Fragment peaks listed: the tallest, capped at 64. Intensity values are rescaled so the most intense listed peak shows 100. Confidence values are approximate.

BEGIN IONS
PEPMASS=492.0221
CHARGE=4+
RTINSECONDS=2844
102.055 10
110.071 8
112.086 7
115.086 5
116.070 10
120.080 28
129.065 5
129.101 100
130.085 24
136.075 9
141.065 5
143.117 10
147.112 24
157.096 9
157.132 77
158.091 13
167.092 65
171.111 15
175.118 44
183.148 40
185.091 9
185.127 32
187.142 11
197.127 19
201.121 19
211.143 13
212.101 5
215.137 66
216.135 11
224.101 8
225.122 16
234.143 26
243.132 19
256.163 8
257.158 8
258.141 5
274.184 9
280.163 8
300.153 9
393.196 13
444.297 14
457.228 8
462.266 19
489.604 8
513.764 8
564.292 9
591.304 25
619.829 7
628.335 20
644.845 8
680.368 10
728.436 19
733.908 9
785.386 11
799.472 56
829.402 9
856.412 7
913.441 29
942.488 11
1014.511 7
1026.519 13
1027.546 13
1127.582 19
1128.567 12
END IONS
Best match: IELGSPIKTLGAH(cam)ETSVR
Reliability: probable
Alternatives: none close
Backbone bonds with an ion: 11 of 17 | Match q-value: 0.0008 | Source protein: Large ribosomal subunit protein bL9 (rplI, Q9X8U5) | Protein positions: 115-132 | Taxon: Streptomyces coelicolor | Precursor neutral mass: 1964.059 Da | Order not fixed by the main ion series: I1-E2, L3-I7, T15-S16
Labelled peaks: 175.118 y1 +R, 274.184 y2 +V, 462.266 y4 +TS, 591.304 y5 +E, 785.386 y6 +H(cam), 393.196 y6^2+, 856.412 y7 +A, 913.441 y8 +G, 457.228 y8^2+, 1026.519 y9 +L, 513.764 y9^2+, 1127.582 y10 +T, 564.292 y10^2+, 628.335 y11^2+ +K, 243.132 b2 +IE, 158.091 y1-17, 257.158 y2-17, 619.829 y11-17^2+, 225.122 b2-18, 215.137 a2, 258.141 int. LGS, 300.153 int. ELG, 102.055 E immonium, 110.071 H immonium, 112.086 R-17 immonium

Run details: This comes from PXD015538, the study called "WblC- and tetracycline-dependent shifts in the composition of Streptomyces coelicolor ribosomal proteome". Organism(s): Streptomyces coelicolor A3(2). Recorded for this sample: strain: A3(2); material: 70S ribosome fraction; genotype: wblC deletion mutant; treatment: tetracycline; dose: 0.25 µg/ml; time: 2 h. Proteins were proteolysed with trypsin. The instrument in this experiment was Q Exactive; ions were fragmented by HCD.